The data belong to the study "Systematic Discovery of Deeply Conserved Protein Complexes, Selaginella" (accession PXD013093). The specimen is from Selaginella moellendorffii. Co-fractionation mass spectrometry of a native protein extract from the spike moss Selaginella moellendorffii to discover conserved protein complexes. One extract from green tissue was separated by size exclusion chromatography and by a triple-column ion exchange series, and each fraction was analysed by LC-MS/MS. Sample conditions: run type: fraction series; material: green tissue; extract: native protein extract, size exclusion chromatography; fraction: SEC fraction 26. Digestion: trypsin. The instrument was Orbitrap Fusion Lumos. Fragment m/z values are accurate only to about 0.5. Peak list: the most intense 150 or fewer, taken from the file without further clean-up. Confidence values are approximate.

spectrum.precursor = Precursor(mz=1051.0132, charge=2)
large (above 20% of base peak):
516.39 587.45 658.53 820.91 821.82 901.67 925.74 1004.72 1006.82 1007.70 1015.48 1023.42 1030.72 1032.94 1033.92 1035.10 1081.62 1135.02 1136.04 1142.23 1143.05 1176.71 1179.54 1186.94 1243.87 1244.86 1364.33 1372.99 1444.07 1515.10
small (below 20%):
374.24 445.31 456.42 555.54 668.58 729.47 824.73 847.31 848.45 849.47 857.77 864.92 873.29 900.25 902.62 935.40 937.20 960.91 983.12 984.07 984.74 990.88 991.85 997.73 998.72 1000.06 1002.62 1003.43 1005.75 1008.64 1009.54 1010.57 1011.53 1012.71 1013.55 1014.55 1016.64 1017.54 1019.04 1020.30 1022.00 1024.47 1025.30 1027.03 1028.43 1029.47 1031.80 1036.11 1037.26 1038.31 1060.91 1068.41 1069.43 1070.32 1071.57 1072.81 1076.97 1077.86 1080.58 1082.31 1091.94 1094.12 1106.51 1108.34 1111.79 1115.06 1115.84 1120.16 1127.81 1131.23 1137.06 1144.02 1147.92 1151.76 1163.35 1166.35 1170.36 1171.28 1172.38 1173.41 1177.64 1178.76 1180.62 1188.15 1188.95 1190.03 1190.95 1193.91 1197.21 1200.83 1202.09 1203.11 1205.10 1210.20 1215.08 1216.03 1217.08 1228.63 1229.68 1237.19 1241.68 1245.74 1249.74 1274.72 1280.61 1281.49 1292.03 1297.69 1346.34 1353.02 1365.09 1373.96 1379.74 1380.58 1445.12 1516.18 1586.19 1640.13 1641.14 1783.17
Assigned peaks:
y4: 456.42
y5 +V: 555.54
y6 +L: 668.58
y8 +GV: 824.73
y9 +T: 925.74
y10 +F: 1072.81
y11 +N: 1186.94
y12 +G: 1243.87
y13 +E: 1372.99
y14 +A: 1444.07
y15 +A: 1515.10
b4: 445.31
b5 +A: 516.39
b6 +A: 587.45
b7 +A: 658.53
b8 +A: 729.47
b12: 1176.71
b12+i: 1177.64
y12+i: 1244.86
y13+i: 1373.96
y14+i: 1445.12
y15+i: 1516.18
Proposed peptide: [+42.0106]-MEAAAAAAEGNFTGVLVHSGR - confident, 99%
Molecular formula: C89H141N27O30S
Monoisotopic mass: 2100.0058 Da
Precursor error: +2.9 ppm
Bond coverage: 13 of 20
Source protein: Mitogen-activated protein kinase (MPK4-2, D8RZE3)
Position in protein: 1-21
Species: Selaginella moellendorffii